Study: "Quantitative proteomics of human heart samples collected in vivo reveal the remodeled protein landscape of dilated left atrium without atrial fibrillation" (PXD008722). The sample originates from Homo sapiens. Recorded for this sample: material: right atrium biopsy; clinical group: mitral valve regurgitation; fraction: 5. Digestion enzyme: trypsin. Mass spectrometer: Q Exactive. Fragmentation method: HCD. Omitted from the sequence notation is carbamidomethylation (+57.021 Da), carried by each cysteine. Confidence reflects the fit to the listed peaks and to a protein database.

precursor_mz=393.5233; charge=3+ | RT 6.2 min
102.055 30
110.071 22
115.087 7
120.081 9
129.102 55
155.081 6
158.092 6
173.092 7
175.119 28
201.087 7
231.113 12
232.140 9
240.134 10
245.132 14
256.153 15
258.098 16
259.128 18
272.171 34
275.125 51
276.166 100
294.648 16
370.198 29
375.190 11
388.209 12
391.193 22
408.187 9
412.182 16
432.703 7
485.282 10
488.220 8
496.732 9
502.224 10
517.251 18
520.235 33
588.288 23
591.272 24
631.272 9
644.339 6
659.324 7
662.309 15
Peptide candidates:
- HHLEAAEDTR, probability 99%
Modified residues: none; Calculated monoisotopic mass: 1177.5476 Da; Matched intensity: 64%; Bonds covered: 8 of 9; Protein: Cardiomyopathy-associated protein 5 (CMYA5, Q8N3K9); Position in protein: 2871-2880; Order not shown by the fragments: none
Peak labels: 175.119 -> y1, 276.166 -> y2, 391.193 -> y3, 520.235 -> y4, 591.272 -> y5, 662.309 -> y6, 275.125 -> b2, 388.209 -> b3, 517.251 -> b4, 259.128 -> b4++, 588.288 -> b5, 294.648 -> b5++, 659.324 -> b6, 158.092 -> y1-NH3, 502.224 -> y4-H2O, 370.198 -> b3-H2O, 173.092 -> int. EA-CO, 201.087 -> int. EA, 102.055 -> immonium E, 110.071 -> immonium H